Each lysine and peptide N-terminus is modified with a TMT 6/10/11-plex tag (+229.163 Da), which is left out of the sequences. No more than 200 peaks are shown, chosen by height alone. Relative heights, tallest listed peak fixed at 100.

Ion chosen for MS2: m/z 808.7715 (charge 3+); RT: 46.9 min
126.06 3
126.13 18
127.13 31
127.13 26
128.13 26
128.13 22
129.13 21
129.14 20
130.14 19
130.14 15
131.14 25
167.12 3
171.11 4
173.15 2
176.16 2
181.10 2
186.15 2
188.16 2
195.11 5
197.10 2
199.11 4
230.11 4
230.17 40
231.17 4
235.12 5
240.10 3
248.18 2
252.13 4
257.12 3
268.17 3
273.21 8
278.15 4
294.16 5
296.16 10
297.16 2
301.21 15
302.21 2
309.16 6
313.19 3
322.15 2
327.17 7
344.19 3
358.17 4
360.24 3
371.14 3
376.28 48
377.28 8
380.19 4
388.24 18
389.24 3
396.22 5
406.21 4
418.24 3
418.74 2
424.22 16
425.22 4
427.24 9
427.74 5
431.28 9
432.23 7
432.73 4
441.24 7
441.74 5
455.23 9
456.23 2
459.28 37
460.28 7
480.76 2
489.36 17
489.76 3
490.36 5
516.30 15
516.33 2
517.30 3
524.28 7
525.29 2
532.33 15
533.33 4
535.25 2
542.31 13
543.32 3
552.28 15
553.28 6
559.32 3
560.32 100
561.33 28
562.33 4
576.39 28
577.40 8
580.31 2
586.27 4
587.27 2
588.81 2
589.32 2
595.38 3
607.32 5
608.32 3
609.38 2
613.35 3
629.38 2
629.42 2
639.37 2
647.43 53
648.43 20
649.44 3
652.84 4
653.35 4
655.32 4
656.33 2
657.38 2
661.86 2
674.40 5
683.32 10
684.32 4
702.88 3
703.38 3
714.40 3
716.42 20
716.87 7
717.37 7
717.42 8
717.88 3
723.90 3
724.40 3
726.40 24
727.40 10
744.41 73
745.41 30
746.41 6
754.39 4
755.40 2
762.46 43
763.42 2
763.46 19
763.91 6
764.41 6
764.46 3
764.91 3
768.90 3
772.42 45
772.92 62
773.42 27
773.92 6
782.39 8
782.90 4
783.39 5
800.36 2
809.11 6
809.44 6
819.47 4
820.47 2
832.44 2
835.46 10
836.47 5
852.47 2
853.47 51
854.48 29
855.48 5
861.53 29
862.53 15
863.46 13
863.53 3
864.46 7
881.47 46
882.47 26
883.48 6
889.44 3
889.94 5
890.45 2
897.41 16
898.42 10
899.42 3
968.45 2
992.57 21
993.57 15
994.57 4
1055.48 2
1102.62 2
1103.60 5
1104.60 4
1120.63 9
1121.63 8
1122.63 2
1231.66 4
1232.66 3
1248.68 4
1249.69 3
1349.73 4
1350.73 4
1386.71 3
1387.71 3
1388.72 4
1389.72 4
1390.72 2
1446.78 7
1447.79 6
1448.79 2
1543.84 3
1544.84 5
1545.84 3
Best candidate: ASATPSHPPTQQMVDASIK
ID confidence: 99%
Mods: only the fixed ones
Formula: C99[13C]8H176N26[15N]2O33S
Mass error: +1.7 ppm
Bonds covered: 18 of 18
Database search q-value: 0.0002
Observed mass: 2423.293 Da
Order taken from the database: none
Labelled peaks: 126.13 is tag reporter, 127.13 is tag reporter, 127.13 is tag reporter, 128.13 is tag reporter, 128.13 is tag reporter, 129.13 is tag reporter, 129.14 is tag reporter, 130.14 is tag reporter, 130.14 is tag reporter, 131.14 is tag reporter, 167.12 is internal PP-CO, 171.11 is internal TP-CO, 181.10 is internal TP-H2O, 195.11 is internal PP, 199.11 is internal TP, 230.11 is internal TQ, 230.17 is cleaved tag, 231.17 is cleaved tag 13C, 235.12 is internal HP, 257.12 is internal QQ, 273.21 is a1, 278.15 is internal PPT-H2O, 296.16 is internal PPT, 297.16 is internal PPT 13C, 301.21 is b1, 302.21 is b1 13C, 309.16 is internal PTQ-H2O, 322.15 is internal PSH, 327.17 is internal PTQ, 358.17 is internal TQQ, 360.24 is a2, 376.28 is y1, 377.28 is y1 13C, 388.24 is b2, 389.24 is b2 13C, 424.22 is internal PPTQ, 425.22 is internal PPTQ 13C, 431.28 is a3, 432.23 is b7-H2O++, 432.73 is b7-H2O++ 13C, 441.24 is b7++, 441.74 is b7++ 13C, 455.23 is internal PTQQ, 456.23 is internal PTQQ 13C, 459.28 is b3, 460.28 is b3 13C, 480.76 is b8-H2O++, 489.36 is y2, 489.76 is b8++, 490.36 is y2 13C, 532.33 is a4, 533.33 is a4 13C, 542.31 is b4-H2O, 543.32 is b4-H2O 13C, 552.28 is internal PPTQQ, 553.28 is internal PPTQQ 13C, 560.32 is b4, 561.33 is b4 13C, 562.33 is b4 13C2, 576.39 is y3, 577.40 is y3 13C, 586.27 is internal PTQQM, 587.27 is internal PTQQM 13C, 588.81 is b10++, 589.32 is b10++ 13C, 629.38 is a5, 629.42 is y4-H2O, 639.37 is b5-H2O, 647.43 is y4, 648.43 is y4 13C, 649.44 is y4 13C2, 652.84 is b11++, 653.35 is b11++ 13C, 657.38 is b5, 683.32 is internal PPTQQM, 684.32 is internal PPTQQM 13C, 716.42 is a6, 716.87 is b12++, 717.37 is b12++ 13C, 717.42 is a6 13C, 717.88 is b12++ 13C2, 723.90 is y11++, 724.40 is y11++ 13C, 726.40 is b6-H2O, 727.40 is b6-H2O 13C, 744.41 is b6, 745.41 is b6 13C, 746.41 is b6 13C2, 762.46 is y5, 763.42 is y12-H2O++, 763.46 is y5 13C, 763.91 is y12-NH3++, 764.41 is y12-NH3++ 13C, 764.46 is y5 13C2, 764.91 is y12-NH3++ 13C2, 772.42 is y12++, 772.92 is y12++ 13C, 773.42 is y12++ 13C2, 773.92 is y12++ 13C3, 782.39 is b13++, 782.90 is b13++ 13C, 783.39 is b13++ 13C2, 832.44 is y13-NH3++, 853.47 is a7, 854.48 is a7 13C, 855.48 is a7 13C2, 861.53 is y6, 862.53 is y6 13C, 863.46 is b7-H2O, 863.53 is y6 13C2, 864.46 is b7-H2O 13C, 881.47 is b7, 882.47 is b7 13C, 883.48 is b7 13C2, 889.44 is b15++, 889.94 is b15++ 13C, 890.45 is b15++ 13C2, 992.57 is y7, 993.57 is y7 13C, 994.57 is y7 13C2, 1102.62 is y8-H2O, 1103.60 is y8-NH3, 1104.60 is y8-NH3 13C, 1120.63 is y8, 1121.63 is y8 13C, 1122.63 is y8 13C2, 1231.66 is y9-NH3, 1232.66 is y9-NH3 13C, 1248.68 is y9, 1249.69 is y9 13C, 1349.73 is y10, 1350.73 is y10 13C, 1446.78 is y11, 1447.79 is y11 13C, 1448.79 is y11 13C2, 1543.84 is y12, 1544.84 is y12 13C, 1545.84 is y12 13C2

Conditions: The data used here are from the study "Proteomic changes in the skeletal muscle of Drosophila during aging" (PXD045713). The sample originates from Drosophila melanogaster. Experimental condition: run type: fraction series; strain: w1118; material: thorax (skeletal muscle), male; mixed conditions: age 1 week and 8 weeks; fraction: 15. Protein digestion was performed with trypsin. The instrument was Orbitrap Fusion, and the fragmentation method was HCD.